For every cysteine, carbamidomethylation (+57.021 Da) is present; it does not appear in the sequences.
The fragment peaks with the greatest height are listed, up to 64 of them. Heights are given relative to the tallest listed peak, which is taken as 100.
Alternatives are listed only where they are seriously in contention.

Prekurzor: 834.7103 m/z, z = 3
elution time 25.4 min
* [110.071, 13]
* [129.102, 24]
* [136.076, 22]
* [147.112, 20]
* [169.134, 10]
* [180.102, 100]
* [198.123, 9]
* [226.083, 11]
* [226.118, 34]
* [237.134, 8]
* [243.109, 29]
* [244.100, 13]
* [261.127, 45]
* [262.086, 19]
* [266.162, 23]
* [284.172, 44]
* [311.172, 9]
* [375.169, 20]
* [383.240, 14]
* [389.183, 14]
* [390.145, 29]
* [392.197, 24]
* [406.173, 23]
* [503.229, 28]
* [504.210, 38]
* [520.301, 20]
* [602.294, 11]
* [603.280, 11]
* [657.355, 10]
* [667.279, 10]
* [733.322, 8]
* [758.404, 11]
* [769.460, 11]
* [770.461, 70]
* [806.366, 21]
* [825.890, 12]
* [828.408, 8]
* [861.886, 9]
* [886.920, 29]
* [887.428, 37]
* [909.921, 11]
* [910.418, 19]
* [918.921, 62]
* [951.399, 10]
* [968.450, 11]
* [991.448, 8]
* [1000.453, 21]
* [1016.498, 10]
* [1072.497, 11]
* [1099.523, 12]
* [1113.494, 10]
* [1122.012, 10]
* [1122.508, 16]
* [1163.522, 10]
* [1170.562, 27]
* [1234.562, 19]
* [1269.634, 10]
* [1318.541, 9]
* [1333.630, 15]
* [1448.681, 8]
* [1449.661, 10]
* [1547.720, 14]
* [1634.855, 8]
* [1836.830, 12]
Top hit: IM[+15.9949]NQYPQYDVAM[+15.9949]EETHHVHK
Estimated probability: 99%
Molecular formula: C108H160N30O35S2
Theoretical neutral mass: 2501.1104 Da
Mass error: -0.5 ppm
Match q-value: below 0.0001
Precursor neutral mass: 2501.109 Da
Order not shown by the fragments: I1-M2, P6-Q7, Y8-D9
Peak assignments: 110.071 H immonium | 129.102 y1-H2O+ | 136.076 Y immonium | 147.112 y1+ | 261.127 b2+ | 266.162 y2-H2O+ | 284.172 y2+ | 311.172 b3-CH4SO+ | 375.169 b3+ | 383.240 y3+ | 389.183 QYP internal | 390.145 M[+15.9949]NQ internal | 406.173 NQY internal | 503.229 b4+ | 504.210 PQYD internal | 520.301 y4+ | 602.294 b5-CH4SO+ | 603.280 PQYDV internal | 657.355 y5+ | 758.404 y6+ | 806.366 y13++ | 861.886 y14-NH3++ | 886.920 y15-CH4SO++ | 887.428 y15-CH4SO++ isotope | 909.921 y15-H2O++ | 910.418 y15-H2O++ isotope | 918.921 y15++ | 968.450 y16-CH4SO++ | 991.448 y16-H2O++ | 1000.453 y16++ | 1016.498 y8+ | 1099.523 y9-CH4SO+ | 1163.522 y9+ | 1170.562 y10-CH4SO+ | 1234.562 y10+ | 1269.634 y11-CH4SO+ | 1333.630 y11+ | 1547.720 y13-CH4SO+ | 1836.830 y15+

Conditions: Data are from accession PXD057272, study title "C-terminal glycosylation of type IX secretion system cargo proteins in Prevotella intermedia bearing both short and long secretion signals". The biological source of the sample is Prevotella intermedia ATCC 25611 = DSM 20706. Experimental condition: strain: ATCC 25611; medium: brain-heart infusion and tryptic soy broth with hemin, vitamin K and cysteine; time: 24 h growth. The protein sample was treated with trypsin for digestion. The mass spectrometer was Orbitrap Fusion Lumos.